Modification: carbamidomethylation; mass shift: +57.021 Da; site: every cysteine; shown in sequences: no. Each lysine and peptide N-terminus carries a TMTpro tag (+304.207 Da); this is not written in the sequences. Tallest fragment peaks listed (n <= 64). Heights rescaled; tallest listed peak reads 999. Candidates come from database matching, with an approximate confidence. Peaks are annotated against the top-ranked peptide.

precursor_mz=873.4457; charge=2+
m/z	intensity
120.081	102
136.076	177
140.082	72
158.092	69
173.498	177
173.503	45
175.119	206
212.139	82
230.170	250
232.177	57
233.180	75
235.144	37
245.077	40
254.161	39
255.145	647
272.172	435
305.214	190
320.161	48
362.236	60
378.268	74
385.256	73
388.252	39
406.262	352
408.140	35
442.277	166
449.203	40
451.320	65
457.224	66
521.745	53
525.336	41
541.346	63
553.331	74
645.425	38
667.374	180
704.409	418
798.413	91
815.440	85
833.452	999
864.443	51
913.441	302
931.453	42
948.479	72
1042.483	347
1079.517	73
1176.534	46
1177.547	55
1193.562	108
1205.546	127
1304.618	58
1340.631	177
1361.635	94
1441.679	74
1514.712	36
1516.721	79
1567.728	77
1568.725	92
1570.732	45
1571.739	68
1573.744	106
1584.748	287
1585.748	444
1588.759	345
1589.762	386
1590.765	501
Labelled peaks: 175.119 = y1 +R, 272.172 = y2 +P, 385.256 = y3 +L, 442.277 = y4 +G, 541.346 = y5 +V, 704.409 = y6 +Y, 833.452 = y7 +E, 948.479 = y8 +D, 1079.517 = y9 +M, 1193.562 = y10 +N, 1340.631 = y11 +F, 406.262 = b1 +T, 553.331 = b2 +F, 667.374 = b3 +N, 798.413 = b4 +M, 913.441 = b5 +D, 1042.483 = b6 +E, 1205.546 = b7 +Y, 1304.618 = b8 +V, 1361.635 = b9 +G, 158.092 = y1-NH3, 254.161 = y2-H2O, 255.145 = y2-NH3, 815.440 = y7-H2O, 931.453 = y8-NH3, 1176.534 = y10-NH3, 378.268 = a1, 525.336 = a2, 1177.547 = a7, 864.443 = parent-H2O^2, 245.077 = int(DE), 320.161 = int(YVG), 408.140 = int(DEY), 449.203 = int(EYVG), 120.081 = imm(F), 136.076 = imm(Y), 305.214 = tag ion
Putative IDs:
  TFNMDEYVGLPR (prob. 0.99)
Modified residues: only the fixed ones; Calculated monoisotopic mass: 1744.8779 Da; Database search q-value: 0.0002; Observed mass: 1744.877 Da; Order taken from the database: none

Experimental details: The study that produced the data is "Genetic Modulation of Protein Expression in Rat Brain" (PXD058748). Source species: Rattus norvegicus. Experimental condition: material: whole brain. Proteins were subjected to digestion with trypsin. Which instrument and fragmentation? Orbitrap Fusion and HCD.